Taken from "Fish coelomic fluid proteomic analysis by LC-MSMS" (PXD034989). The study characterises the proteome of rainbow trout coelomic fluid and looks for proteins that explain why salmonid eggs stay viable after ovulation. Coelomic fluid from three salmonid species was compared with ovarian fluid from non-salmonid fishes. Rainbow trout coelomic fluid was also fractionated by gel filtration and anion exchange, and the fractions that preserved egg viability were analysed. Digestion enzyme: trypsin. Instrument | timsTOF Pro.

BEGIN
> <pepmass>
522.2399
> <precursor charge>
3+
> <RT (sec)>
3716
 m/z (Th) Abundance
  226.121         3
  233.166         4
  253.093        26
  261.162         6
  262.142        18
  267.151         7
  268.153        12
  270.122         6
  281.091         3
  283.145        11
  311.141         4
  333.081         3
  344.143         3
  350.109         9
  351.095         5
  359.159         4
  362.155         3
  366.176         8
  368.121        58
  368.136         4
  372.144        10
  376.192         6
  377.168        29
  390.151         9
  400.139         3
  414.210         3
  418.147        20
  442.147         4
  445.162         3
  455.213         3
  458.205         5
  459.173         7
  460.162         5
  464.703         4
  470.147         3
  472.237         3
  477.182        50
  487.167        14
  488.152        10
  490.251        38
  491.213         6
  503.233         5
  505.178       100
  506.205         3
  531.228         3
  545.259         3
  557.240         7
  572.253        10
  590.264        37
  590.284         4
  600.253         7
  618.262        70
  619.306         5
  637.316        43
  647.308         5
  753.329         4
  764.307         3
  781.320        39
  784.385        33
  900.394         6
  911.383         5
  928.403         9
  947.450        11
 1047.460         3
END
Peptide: DHDHIYFFLDDK
Probability: 0.99
PTMs: none | Formula: C73H97N17O22 | Mass error: -1.0 ppm | Bonds covered: 9 of 11 | Source protein: Hemopexin (hpxb, A0A674EBN8) | Residues: 115-126 | Precursor neutral mass: 1563.698 Da | Order not shown by the fragments: D1-H2, D11-K12
Ions assigned:
253.09 b2
262.14 y2
283.15 internal-YF-28
311.14 internal-YF
344.14 internal-LDD
350.11 b3-18
359.16 y3-18
366.18 internal-DHI
368.12 b3
377.17 y3
390.15 internal-HDH
458.21 internal-YFF
464.70 b7^2+
472.24 y4-18
477.18 a4
487.17 b4-18
490.25 y4
491.21 internal-FLDD
503.23 internal-HDHI
505.18 b4
590.26 a5
590.28 y9-18^2+
600.25 b5-18
618.26 b5
619.31 y5-18
637.32 y5
753.33 a6
781.32 b6
784.39 y6
900.39 a7
928.40 b7
947.45 y7